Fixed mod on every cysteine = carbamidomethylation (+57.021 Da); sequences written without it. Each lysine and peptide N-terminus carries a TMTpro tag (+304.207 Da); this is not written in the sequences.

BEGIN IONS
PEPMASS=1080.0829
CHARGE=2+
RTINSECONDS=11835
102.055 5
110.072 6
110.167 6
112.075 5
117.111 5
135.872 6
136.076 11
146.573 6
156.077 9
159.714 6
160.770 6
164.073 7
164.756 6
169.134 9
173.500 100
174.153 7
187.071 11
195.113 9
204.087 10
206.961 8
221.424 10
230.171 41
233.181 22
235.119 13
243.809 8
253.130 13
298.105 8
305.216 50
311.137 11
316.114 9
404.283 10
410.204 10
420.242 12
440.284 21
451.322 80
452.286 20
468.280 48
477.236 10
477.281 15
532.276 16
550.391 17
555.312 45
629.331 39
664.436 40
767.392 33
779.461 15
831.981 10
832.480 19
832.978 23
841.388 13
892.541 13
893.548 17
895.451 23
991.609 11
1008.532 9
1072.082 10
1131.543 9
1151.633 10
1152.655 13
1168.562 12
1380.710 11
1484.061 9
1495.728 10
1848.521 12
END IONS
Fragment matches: immonium Y = 136.076, whole tag = 305.216, a1 = 440.284, y1 = 451.322, b1 = 468.280, y2 = 550.391, b2 = 555.312, y3 = 664.436, b4 = 767.392, y4 = 779.461, y5 = 892.541, b5 = 895.451, y6 = 991.609, b6 = 1008.532, y7 = 1151.633, b7 = 1168.562, b9 = 1380.710, b10 = 1495.728
Peptide call: YSPDQLCVLDNVK - confident, 99%
Intensity explained: 42%; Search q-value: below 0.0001; Order not shown by the fragments: P3-D4

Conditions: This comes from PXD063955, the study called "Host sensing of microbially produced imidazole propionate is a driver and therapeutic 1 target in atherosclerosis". organism=Mus musculus. Cleaved with trypsin. Recorded with HCD fragmentation (instrument: Orbitrap Fusion).